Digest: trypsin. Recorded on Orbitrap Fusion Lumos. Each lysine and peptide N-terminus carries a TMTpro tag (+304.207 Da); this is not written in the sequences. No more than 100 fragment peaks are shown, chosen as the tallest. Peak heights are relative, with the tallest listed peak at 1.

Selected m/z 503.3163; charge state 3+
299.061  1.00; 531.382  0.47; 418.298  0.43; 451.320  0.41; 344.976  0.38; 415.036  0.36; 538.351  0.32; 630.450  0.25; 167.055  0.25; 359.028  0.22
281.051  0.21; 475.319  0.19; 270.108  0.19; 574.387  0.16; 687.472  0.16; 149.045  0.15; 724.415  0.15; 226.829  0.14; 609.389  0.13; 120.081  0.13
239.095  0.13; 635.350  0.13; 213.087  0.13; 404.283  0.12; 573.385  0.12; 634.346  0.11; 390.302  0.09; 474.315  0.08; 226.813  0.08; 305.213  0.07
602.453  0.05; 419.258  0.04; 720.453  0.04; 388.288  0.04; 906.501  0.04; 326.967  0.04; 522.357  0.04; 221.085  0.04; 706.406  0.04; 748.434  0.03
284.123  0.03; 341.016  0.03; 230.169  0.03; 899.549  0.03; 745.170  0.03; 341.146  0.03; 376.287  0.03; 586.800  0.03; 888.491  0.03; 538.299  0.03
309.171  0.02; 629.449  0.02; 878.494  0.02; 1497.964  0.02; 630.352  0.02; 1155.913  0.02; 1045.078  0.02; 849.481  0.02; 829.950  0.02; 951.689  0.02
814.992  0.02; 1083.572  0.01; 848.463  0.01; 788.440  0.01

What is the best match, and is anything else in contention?
ILVGPDASK
Confidence: 99%

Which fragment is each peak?
  270.108 int GPD
  284.123 int PDA
  305.213 tag ion
  341.146 int GPDA
  390.302 a1
  418.298 b1
  451.320 y1
  531.382 b2
  538.351 y2
  602.453 a3
  609.389 y3
  630.450 b3
  687.472 b4
  706.406 y4-H2O
  724.415 y4
  878.494 y6
  899.549 b6

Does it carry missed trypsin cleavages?
No.

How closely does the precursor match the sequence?
Theory gives m/z 503.3162; the error is then +0.3 ppm.

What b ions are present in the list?
b1, b2, b3, b4 and b6.

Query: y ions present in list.
y1, y2, y3, y4 and y6.